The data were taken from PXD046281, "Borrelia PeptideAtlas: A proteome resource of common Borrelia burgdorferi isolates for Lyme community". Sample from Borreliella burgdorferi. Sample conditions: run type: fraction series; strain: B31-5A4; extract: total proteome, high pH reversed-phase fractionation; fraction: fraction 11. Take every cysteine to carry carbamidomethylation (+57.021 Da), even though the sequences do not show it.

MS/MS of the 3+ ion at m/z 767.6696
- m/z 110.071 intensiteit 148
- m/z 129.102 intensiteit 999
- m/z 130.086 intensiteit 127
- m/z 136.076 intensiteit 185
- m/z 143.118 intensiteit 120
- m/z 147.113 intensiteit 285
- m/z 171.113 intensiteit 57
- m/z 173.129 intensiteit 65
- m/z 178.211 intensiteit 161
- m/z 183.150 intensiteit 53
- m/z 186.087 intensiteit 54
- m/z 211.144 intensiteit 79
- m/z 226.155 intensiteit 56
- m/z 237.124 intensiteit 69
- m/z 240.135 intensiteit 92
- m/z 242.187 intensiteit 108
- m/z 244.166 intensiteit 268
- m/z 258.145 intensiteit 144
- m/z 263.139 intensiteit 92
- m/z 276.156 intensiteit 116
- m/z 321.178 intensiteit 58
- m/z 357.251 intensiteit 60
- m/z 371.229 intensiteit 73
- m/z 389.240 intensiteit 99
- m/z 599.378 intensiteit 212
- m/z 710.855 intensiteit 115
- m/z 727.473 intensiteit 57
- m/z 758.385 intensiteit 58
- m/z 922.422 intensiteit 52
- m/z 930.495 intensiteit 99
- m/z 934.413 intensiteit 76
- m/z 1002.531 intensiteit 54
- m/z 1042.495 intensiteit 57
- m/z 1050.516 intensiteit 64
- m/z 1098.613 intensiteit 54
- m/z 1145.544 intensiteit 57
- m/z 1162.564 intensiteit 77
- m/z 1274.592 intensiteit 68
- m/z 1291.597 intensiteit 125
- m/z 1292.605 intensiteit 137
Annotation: -
Possible sequences: no reliable match
Neutral mass: 2299.987 Da